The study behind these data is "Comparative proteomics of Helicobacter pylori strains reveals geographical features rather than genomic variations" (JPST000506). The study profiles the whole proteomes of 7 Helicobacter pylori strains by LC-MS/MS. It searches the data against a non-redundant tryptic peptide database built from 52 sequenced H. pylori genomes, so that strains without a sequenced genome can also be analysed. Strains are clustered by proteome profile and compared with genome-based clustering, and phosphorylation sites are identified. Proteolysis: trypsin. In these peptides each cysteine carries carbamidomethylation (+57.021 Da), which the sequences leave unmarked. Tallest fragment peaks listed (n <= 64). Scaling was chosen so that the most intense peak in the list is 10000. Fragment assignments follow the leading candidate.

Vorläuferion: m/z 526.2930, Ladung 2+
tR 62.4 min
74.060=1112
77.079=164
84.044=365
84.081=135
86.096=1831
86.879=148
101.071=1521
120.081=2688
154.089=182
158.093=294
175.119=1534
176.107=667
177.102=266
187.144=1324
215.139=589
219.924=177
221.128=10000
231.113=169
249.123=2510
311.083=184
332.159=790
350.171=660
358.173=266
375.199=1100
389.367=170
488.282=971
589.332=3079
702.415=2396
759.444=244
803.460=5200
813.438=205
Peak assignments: 175.119 is y1+ +R, 375.199 is y3+ +AE, 488.282 is y4+ +L, 589.332 is y5+ +T, 702.415 is y6+ +L, 803.460 is y7+ +T, 249.123 is b2+ +TF, 350.171 is b3+ +T, 158.093 is y1-NH3+, 358.173 is y3-NH3+, 231.113 is b2-H2O+, 332.159 is b3-H2O+, 74.060 is a1+, 221.128 is a2+, 187.144 is TL-CO internal, 215.139 is TL internal, 84.044 is E-H2O immonium, 86.096 is L/I immonium, 120.081 is F immonium
Ranking: {"TFTLTLAER": "confident, 99%"}
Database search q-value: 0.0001
Neutral mass: 1050.571 Da
Residues the ladder does not order: T1-F2, A7-E8